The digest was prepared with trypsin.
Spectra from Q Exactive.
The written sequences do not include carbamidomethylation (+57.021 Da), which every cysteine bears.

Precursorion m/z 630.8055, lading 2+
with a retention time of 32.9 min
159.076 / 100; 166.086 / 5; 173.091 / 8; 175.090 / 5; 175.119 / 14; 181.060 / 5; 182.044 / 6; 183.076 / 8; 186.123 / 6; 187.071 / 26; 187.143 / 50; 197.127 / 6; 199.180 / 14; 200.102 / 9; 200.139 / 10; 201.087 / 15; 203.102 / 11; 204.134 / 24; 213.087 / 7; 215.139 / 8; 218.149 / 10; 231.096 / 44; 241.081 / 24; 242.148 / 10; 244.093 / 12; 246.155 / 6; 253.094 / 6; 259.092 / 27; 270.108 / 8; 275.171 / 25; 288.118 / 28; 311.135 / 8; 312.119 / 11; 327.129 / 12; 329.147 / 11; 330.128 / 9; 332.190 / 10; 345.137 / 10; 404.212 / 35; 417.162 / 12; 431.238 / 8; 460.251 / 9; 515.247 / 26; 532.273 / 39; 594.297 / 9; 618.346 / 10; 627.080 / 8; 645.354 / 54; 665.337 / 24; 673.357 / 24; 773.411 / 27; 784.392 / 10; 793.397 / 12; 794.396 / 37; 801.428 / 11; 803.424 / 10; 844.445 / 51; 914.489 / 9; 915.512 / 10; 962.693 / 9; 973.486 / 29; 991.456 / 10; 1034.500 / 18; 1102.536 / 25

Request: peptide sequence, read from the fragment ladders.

Given a precursor m/z of 630.8055 and a charge of 2+, the neutral mass equals 1259.596 Da.

The y series goes from the C-terminus, and its starting value is water plus a proton (19.018):
y2 204.134: +185.116 = a gap consistent with G + K
y3 275.171: +71.037 = A
y4 404.212: +129.041 = E
y5 532.273: +128.061 = Q
y6 645.354: +113.081 = L/I
y7 773.411: +128.057 = Q
y8 844.445: +71.034 = A
y9 973.486: +129.041 = E
y10 1102.536: +129.050 = E
From the last y ion up to MH+: 158.07 = a gap consistent with A + S, or G + T

b-ion ladder, read starting at the N-terminus, from a single proton (1.007):
b2 159.076: +158.069 = a gap consistent with A + S, or G + T
b3 288.118: +129.042 = E
b4 417.162: +129.044 = E

Sequence with mass gaps: [gap 158.069]EEAQLQEA[gap 185.116]. Any L could be I.

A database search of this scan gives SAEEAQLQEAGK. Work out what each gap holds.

SA accounts for the 158.069 gap (calc. 158.069).
GK accounts for the 185.116 gap (calc. 185.116).
Whole peptide: calculated 1259.599 Da, measured 1259.596.

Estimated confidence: 0.99
Fragment matches: b2 = 159.08; y6 = 645.35; y8 = 844.45; internal EE-CO = 231.10; y5 = 532.27; y4 = 404.21; y9 = 973.49; b3 = 288.12; internal EE = 259.09; y7 = 773.41; y5-NH3 = 515.25; y10 = 1102.54; y3 = 275.17; internal EE-H2O = 241.08; y2 = 204.13; internal AE = 201.09; b4 = 417.16; internal EAQ = 329.15; internal AEE-H2O = 312.12; internal QL = 242.15; internal AQ = 200.10; internal AEE = 330.13; internal AE-CO = 173.09; internal AE-H2O = 183.08; internal EAQ-H2O = 311.14; b3-H2O = 270.11; y2-H2O = 186.12